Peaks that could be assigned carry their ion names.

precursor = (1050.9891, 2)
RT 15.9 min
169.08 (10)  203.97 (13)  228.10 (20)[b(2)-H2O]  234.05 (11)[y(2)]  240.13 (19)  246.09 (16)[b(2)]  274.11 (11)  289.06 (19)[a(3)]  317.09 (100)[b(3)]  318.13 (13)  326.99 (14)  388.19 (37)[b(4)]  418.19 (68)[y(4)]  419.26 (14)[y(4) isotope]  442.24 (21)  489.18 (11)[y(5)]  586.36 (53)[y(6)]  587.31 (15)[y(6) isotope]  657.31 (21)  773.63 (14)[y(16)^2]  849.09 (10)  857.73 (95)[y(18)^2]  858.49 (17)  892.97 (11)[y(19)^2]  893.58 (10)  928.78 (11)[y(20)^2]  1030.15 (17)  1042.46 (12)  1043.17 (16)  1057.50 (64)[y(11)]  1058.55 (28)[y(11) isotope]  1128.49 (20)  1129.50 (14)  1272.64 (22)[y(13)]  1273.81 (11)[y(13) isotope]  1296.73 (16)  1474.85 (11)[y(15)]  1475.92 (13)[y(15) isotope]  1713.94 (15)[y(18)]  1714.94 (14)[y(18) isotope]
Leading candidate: [+43.0058]-SDAAPAASDSKPSSAEPAPSSK
How sure: strong, 90%
Modified residues: carbamylation on the N-terminus; Monoisotopic mass: 2099.9607 Da; Mass error: +1.4 ppm; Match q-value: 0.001; From protein: Brain acid soluble protein 1 (Basp1, Q91XV3); Organism: Mus musculus

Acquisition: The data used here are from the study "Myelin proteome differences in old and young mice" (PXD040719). The sample analysed here came from Mus musculus. Conditions of this sample: strain: C57BL/6J; material: sciatic nerve myelin fraction (pooled nerves); extract: myelin isolated by sucrose gradient ultracentrifugation. Digestion: trypsin. Instrument: Orbitrap Fusion Lumos (fragmentation by HCD). Fragments were measured at unit resolution, so match them within 0.5 m/z.